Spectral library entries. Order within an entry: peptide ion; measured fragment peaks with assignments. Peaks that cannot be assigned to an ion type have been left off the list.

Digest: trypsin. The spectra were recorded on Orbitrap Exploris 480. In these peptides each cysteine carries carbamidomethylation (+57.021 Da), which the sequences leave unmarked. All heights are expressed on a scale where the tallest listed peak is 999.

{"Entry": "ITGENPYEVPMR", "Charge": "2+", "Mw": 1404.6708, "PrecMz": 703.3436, "ms2": [[136.075,394,"Imm-Y"],[159.076,171,"int TG"],[175.118,556,"y1"],[187.143,233,"a2"],[212.103,124,"int NP"],[215.138,242,"b2"],[216.098,114,"int EN-CO"],[244.091,103,"int EN"],[254.148,103,"b3-H2O"],[301.111,102,"int GEN"],[403.211,291,"y3"],[502.278,155,"y4"],[631.323,103,"y5"],[794.379,116,"y6"],[891.434,999,"y7"],[1191.538,297,"y10"],[1292.589,147,"y11"]]}
Reliability: secure